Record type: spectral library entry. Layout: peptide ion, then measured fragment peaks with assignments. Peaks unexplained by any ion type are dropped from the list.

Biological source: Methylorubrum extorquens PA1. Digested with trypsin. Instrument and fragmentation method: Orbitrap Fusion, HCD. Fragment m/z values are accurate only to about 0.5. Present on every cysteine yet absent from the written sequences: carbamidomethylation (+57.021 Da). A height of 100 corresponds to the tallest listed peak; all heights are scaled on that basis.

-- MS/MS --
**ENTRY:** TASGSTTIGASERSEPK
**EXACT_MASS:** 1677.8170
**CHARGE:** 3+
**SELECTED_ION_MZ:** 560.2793
MZ  RA  label
145.16  100  a2
753.80  90  y15²⁺
244.15  53  y2
710.37  38  y14²⁺
173.17  37  b2
638.69  33  y12²⁺
682.09  26  y13²⁺
606.19  24  b7
960.53  23  y9
424.30  22  b10²⁺
745.49  21  y6
467.65  20  b11²⁺
832.48  17  y7
789.51  15  y16²⁺
187.08  15  y3²⁺
537.61  13  y10²⁺
616.48  13  y5
1073.74  12  y10
Match confidence: confident, 99%